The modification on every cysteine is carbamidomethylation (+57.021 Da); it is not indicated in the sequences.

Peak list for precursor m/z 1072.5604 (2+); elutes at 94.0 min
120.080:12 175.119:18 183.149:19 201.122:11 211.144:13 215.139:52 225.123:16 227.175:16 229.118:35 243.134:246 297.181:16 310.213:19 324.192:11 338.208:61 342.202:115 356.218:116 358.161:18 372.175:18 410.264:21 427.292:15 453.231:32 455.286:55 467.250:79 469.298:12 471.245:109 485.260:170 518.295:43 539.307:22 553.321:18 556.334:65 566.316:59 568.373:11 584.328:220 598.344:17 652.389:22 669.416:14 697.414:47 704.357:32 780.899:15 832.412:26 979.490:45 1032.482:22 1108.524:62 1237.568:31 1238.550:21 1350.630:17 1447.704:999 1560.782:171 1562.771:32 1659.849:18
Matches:
#1 ELIEVLPLEEFQADETLR (high)
PTMs: none
Molecular formula: C96H154N22O33
Monoisotopic mass: 2143.1049 Da
Precursor mass error: +0.6 ppm
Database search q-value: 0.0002
Taxon: Drosophila melanogaster
Measured neutral mass: 2143.106 Da
Fragment annotation: y1 (175.119), y4 (518.295), y6 (704.357), y7 (832.412), y8 (979.490), y9 (1108.524), y10 (1237.568), y12 (1447.704), y13 (1560.782), y13^2+ (780.899), y14 (1659.849), b2 (243.134), b3 (356.218), b4 (485.260), b5 (584.328), b6 (697.414), b2-H2O (225.123), b3-H2O (338.208), b4-H2O (467.250), b5-H2O (566.316), a2 (215.139), a5 (556.334), a6 (669.416), int(LP-CO) (183.149), int(EV-CO) (201.122), int(LP) (211.144), int(LI) (227.175), int(EV) (229.118), int(VLP) (310.213), int(IEV-H2O) (324.192), int(IEV) (342.202), int(LEE) (372.175), int(LIEV) (455.286), imm. F (120.080)

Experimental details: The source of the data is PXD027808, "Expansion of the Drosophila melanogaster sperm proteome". Derived from Drosophila melanogaster. Proteomic analysis of sperm isolated from seminal vesicles of Drosophila melanogaster males to expand the sperm proteome. Sperm came from 7-day-old virgin and mated males, about 300 males pooled per replicate, with two biological replicates per condition planned. The enzyme used for digestion was trypsin. Measured on Q Exactive.